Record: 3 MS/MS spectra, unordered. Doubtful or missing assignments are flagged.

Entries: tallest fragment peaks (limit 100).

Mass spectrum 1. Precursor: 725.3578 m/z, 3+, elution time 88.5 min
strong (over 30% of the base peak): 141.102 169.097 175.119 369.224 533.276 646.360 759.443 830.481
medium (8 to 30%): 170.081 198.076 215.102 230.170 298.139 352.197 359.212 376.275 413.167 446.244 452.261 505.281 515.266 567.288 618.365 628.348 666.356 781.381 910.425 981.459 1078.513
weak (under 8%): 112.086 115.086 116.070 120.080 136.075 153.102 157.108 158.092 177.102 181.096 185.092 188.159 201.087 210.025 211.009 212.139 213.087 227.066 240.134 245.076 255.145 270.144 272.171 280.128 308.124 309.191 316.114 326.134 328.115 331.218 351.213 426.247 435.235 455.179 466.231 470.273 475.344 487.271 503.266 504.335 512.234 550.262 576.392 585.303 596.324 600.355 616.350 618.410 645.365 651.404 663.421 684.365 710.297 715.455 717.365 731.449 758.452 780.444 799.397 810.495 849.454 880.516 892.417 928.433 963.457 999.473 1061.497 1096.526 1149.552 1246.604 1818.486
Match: (+229.16)-ESSIIAPAPAEDVDT(+79.97)PPR
Confidence: very high
Modifications: a TMT 6/10/11-plex tag on the N-terminus and phosphorylation on T15 | Order not fixed by the main ion series: P7-T15
Identified fragments:
175.119: y1
272.171: y2
369.224: y3
359.212: b1
446.244: b2
533.276: b3
646.360: b4
759.443: b5
830.481: b6
157.108: y1-H2O
158.092: y1-NH3
255.145: y2-NH3
351.213: y3-H2O
352.197: y3-NH3
452.261: y4-H3PO4
567.288: y5-H3PO4
666.356: y6-H3PO4
781.381: y7-H3PO4
910.425: y8-H3PO4
981.459: y9-H3PO4
1078.513: y10-H3PO4
1149.552: y11-H3PO4
1246.604: y12-H3PO4
515.266: b3-H2O
628.348: b4-H2O
331.218: a1
505.281: a3
618.365: a4
731.449: a5
141.102: internal AP-CO
169.097: internal AP
201.087: internal AE
215.102: internal DV
227.066: internal ED-H2O
240.134: internal APA
245.076: internal ED
280.128: internal PAE-H2O
298.139: internal PAE
316.114: internal AED
413.167: internal PAED
466.231: internal PAPAE
512.234: internal PAEDV
112.086: immonium R-NH3
230.170: cleaved tag

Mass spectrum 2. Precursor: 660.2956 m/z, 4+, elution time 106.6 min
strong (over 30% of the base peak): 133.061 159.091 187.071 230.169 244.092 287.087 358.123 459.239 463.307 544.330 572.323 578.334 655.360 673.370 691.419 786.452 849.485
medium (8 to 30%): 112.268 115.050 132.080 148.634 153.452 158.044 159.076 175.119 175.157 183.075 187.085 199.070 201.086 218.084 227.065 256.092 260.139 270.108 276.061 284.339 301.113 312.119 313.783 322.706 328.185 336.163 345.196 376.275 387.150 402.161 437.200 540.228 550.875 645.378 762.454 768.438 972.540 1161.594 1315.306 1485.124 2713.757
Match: (+229.16)-DNLTLWTSDTQGDEAEAGEGGEN
Confidence: high
Modifications: a TMT 6/10/11-plex tag on the N-terminus | Order not fixed by the main ion series: T7-E22
Identified fragments:
133.061: y1
345.196: b1
459.239: b2
572.323: b3
673.370: b4
786.452: b5
972.540: b6
115.050: y1-H2O
244.092: y2-H2O
301.113: y3-H2O
655.360: b4-H2O
768.438: b5-H2O
544.330: a3
645.378: a4
159.076: internal GE-CO
183.075: internal EA-H2O
187.071: internal GE
201.086: internal EA
387.150: internal EAGE
402.161: internal DTQG
159.091: immonium W
230.169: cleaved tag

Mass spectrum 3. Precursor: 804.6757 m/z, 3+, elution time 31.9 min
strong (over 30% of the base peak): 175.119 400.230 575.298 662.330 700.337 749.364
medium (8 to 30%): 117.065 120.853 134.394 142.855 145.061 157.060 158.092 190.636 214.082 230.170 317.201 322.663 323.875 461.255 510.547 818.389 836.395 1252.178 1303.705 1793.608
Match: (+229.16)-SSGNSSSSGSGSGSTSAGSSS(+79.97)PGAR
Confidence: moderate
Also possible: (+229.16)-SSGNSSSSGSGSGSTSAGS(+79.97)SSPGAR - very low; (+229.16)-SSGNSSSSGSGSGSTSAGSS(+79.97)SPGAR - very low
Positional isomers that this scan does not fully resolve.
Identified fragments for the leading candidate:
175.119: y1
400.230: y4
317.201: b1
461.255: b3
575.298: b4
662.330: b5
749.364: b6
836.395: b7
158.092: y1-NH3
700.337: y8-H3PO4
818.389: b7-H2O
117.065: internal SG-CO
145.061: internal SG
230.170: cleaved tag

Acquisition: The sample originates from Homo sapiens. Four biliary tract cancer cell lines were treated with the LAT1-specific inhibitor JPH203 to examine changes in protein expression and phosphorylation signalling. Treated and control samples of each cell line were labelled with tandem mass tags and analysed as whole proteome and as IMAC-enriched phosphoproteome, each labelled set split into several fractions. Experimental condition: strain: KKU-213; material: biliary tract cancer cells; extract: whole proteome. The protein sample was treated with trypsin for digestion. Instrument used: Q Exactive.